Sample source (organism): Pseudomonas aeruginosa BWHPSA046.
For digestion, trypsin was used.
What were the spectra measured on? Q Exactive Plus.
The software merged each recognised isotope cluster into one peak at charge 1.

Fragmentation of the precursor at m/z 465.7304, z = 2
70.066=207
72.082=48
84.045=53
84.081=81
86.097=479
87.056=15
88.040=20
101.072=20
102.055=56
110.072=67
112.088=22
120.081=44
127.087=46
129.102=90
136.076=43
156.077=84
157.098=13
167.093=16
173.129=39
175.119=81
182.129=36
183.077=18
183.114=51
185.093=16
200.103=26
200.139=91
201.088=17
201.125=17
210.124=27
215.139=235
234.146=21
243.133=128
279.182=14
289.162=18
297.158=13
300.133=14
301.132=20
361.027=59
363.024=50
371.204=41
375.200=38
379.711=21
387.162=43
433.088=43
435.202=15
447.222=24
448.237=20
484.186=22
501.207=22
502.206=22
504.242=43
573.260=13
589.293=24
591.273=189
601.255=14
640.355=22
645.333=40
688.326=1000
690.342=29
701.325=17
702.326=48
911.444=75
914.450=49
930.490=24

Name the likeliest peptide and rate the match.
* IEPSEAER, 0.98

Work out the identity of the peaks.
y(1) at 175.119, y(3) at 375.200, y(4) at 504.242, y(5) at 591.273, y(6) at 688.326, b(2) at 243.133, y(5)-18 at 573.260, a(2) at 215.139, internal-PS-28 at 157.098, internal-EA-18 at 183.077, internal-PS at 185.093, internal-EA at 201.088, Imm-P at 70.066, Imm-E-18 at 84.045, Imm-L/I at 86.097, Imm-E at 102.055, Imm-R-17 at 112.088

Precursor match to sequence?
Against the calculated m/z of 465.7300, the error is +0.9 ppm.

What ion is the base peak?
The ion y(6) accounts for m/z 688.326: the last 6 residues (PSEAER), charge 1+.